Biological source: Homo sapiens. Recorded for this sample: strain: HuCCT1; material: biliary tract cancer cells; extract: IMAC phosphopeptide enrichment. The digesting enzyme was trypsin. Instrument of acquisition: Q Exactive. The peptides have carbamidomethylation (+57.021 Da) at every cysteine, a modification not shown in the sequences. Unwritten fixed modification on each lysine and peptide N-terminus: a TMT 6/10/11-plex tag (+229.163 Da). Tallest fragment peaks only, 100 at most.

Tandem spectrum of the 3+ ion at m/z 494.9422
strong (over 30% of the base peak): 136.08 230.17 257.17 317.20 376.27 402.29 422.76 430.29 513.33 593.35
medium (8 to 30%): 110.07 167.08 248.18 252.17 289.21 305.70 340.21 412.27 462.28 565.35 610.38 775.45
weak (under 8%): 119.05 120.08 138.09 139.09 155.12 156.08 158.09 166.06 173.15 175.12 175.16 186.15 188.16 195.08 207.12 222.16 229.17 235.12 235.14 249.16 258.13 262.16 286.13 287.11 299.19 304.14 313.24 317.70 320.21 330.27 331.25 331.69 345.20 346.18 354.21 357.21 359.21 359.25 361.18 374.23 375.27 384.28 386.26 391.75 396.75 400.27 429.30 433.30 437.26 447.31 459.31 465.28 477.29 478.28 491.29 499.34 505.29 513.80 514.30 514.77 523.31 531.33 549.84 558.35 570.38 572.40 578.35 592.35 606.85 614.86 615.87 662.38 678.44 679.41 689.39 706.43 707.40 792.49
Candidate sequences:
1) SIYIS(ph)PHK 99%
Monoisotopic mass: 1481.8049 Da
Intensity explained: 69%
Backbone bonds with an ion: 7 of 7
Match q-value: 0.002
Source protein: Retinoblastoma-like protein 1 (RBL1, P28749)
Observed mass: 1481.805 Da
Peak annotations: imm H = 110.07 | imm Y = 136.08 | PH-28 internal = 207.12 | whole tag = 230.17 | PH internal = 235.12 | y2^2 = 257.17 | a1 = 289.21 | y3^2 = 305.70 | b1 = 317.20 | y4-98^2 = 340.21 | y1-17 = 359.25 | y1 = 376.27 | y5-98^2 = 396.75 | a2 = 402.29 | b2-18 = 412.27 | b2 = 430.29 | parent-98^3 = 462.28 | y6-98^2 = 478.28 | b7-98^2 = 505.29 | y2 = 513.33 | a3 = 565.35 | b3 = 593.35 | y3 = 610.38 | a4 = 678.44 | y4-98 = 679.41 | b4 = 706.43 | b5-98 = 775.45 | y5-98 = 792.49